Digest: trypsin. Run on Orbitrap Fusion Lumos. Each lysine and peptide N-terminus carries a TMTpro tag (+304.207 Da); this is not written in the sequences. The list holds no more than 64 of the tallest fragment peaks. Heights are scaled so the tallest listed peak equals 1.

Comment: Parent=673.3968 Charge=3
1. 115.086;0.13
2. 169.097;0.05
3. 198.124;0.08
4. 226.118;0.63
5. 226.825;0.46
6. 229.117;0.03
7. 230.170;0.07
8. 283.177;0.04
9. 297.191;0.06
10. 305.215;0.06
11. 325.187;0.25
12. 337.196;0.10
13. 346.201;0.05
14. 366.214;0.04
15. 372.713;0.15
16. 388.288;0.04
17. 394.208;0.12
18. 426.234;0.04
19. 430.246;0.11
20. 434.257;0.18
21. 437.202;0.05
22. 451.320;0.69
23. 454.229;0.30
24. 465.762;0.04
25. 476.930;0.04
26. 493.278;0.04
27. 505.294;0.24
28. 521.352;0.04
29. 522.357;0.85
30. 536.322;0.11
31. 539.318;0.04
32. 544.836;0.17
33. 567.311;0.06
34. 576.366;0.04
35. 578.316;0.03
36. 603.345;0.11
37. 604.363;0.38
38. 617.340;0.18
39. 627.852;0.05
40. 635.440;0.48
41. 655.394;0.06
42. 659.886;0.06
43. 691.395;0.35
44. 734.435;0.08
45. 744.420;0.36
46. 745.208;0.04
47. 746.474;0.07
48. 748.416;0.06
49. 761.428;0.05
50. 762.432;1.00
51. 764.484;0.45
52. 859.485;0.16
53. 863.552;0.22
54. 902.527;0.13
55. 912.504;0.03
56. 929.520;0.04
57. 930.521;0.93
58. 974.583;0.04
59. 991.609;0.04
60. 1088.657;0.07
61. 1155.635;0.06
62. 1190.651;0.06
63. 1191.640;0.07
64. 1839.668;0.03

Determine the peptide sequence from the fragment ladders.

In neutral form, the 3+ precursor at m/z 673.3968 has a mass of 2017.169 Da.

From a start of water plus a proton (19.018), the y ions read from the C-terminal end:
y1 451.320: +432.302 = K(+304.21)
y2 522.357: +71.037 = A
y3 635.440: +113.083 = L/I
y4 764.484: +129.044 = E
y5 863.552: +99.068 = V
y6 991.609: +128.057 = Q
y7 1088.657: +97.048 = P
Step from the final y ion to the whole peptide (MH+): 929.52 = an unresolved gap

Reading from the N-terminal end, the b series starts at a proton (1.007):
b1 434.257: +433.250 = E with the terminal +304.21
b2 505.294: +71.037 = A
b3 604.363: +99.069 = V
b4 691.395: +87.032 = S
b5 762.432: +71.037 = A
b6 859.485: +97.053 = P
b7 930.521: +71.036 = A
b9 1155.635: +225.114 = possibly P + Q (order not shown)

The spectrum is assigned to EAVSAPAPQVELAK, calculated mass 2017.170 Da. Telling L from I takes more than these masses.

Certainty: near certain
Peaks accounted for: {"internal AP": 169.097, "internal PQ-CO": 198.124, "internal PQ": 226.118, "internal VE": 229.117, "whole tag": 305.215, "internal PQV": 325.187, "internal PAPQ": 394.208, "b1+": 434.257, "y1+": 451.320, "internal PQVE": 454.229, "internal PAPQV": 493.278, "b2+": 505.294, "y2+": 522.357, "y7-NH3++": 536.322, "y7++": 544.836, "internal PQVEL": 567.311, "a3+": 576.366, "b3+": 604.363, "y3+": 635.440, "y10-H2O++": 655.394, "b4+": 691.395, "a5+": 734.435, "b5-H2O+": 744.420, "y4-H2O+": 746.474, "b5+": 762.432, "y4+": 764.484, "b6+": 859.485, "y5+": 863.552, "a7+": 902.527, "b7-H2O+": 912.504, "b7+": 930.521, "y6-NH3+": 974.583, "y6+": 991.609, "y7+": 1088.657, "b9+": 1155.635}